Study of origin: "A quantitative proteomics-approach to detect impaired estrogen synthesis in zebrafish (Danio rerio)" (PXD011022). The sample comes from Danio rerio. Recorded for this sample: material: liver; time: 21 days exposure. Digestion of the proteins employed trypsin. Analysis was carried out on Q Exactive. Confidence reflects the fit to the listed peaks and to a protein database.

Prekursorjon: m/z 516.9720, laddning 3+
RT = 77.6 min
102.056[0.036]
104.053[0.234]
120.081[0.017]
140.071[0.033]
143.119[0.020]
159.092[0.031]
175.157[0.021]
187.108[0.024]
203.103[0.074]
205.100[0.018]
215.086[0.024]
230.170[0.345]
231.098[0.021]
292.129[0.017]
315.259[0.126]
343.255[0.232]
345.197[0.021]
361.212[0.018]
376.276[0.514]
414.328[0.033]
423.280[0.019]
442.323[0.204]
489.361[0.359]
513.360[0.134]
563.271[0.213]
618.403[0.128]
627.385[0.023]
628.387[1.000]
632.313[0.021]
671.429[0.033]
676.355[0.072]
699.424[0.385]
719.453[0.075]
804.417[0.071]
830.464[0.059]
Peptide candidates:
#1 [TMT6plex]-LVADAMTELK[TMT6plex] (confidence 0.99)
Monoisotopic mass: 1547.8999 Da; Mass error: -3.7 ppm; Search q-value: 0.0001; From protein: Malate dehydrogenase (mdh2, Q7T334); Residues: 314-323
Fragment assignments: 628.387 b4 | 376.276 y1 | 699.424 b5 | 489.361 y2 | 230.170 tag ion | 104.053 imm M | 343.255 b1 | 442.323 b2 | 513.360 b3 | 618.403 y3 | 315.259 a1 | 719.453 y4 | 203.103 internal-TE-CO | 830.464 b6 | 102.056 imm E | 414.328 a2 | 671.429 a5 | 231.098 internal-TE